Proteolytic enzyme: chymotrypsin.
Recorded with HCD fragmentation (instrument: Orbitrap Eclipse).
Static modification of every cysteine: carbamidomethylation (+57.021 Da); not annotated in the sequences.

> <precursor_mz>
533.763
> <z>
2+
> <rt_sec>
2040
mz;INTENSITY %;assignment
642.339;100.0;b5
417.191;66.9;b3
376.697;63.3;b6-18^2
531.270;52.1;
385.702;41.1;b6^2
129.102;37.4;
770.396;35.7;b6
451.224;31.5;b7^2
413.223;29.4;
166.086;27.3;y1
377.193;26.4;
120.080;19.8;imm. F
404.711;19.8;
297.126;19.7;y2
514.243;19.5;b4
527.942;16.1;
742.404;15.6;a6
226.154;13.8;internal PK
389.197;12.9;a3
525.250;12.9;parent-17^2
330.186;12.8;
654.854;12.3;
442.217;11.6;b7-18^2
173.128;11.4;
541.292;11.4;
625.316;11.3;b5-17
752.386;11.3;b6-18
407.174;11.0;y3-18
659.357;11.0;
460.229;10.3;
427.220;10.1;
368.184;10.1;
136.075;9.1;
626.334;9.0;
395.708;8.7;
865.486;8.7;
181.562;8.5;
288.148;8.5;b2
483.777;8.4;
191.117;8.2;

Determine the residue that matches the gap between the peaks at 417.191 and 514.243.
The match is proline (P): gap 97.052, residue mass 97.053.

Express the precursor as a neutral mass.
First m/z − 1.00728, then × 2: 1065.511 Da.

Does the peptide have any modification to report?
No, none to report.

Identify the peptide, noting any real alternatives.
RMEPKQMF, probability 0.99